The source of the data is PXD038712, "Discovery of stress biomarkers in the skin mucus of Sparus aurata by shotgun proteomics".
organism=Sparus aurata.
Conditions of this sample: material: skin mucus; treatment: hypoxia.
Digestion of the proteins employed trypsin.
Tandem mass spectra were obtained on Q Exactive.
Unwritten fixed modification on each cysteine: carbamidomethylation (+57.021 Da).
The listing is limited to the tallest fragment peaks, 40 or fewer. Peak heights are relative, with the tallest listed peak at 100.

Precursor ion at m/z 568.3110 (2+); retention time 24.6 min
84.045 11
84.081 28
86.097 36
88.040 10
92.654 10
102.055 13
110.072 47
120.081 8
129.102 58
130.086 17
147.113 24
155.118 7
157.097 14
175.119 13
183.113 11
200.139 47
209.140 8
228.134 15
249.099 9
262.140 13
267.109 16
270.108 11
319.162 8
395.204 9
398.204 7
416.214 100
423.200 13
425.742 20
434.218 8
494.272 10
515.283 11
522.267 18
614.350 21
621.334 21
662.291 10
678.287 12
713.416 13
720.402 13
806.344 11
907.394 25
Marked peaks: 416.214: y4; 129.102: a2; 110.072: Imm-H; 84.081: Imm-K-17; 147.113: y1; 621.334: b6; 614.350: y6; 425.742: y8^2; 522.267: b5; 130.086: y1-17; 267.109: internal-EH; 157.097: b2; 423.200: b4; 720.402: b7; 102.055: Imm-E; 262.140: y2; 713.416: y7; 515.283: y5; 270.108: internal-PGD; 84.045: Imm-E-18; 494.272: a5; 88.040: Imm-D; 249.099: internal-EH-18; 395.204: a4; 319.162: y3; 398.204: y4-18
Rank 1: GVEHVVVPGDK
Conf.: secure
Mods: none | Mass error: +3.6 ppm | Share of listed intensity explained: 71% | Bond coverage: 9 of 10 | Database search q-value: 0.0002 | Source protein: proteasome endopeptidase complex (psmb12, A0A671XE38) | Residues: 232-242 | Organism: Sparus aurata | Residues whose order the peaks leave open: G1-V2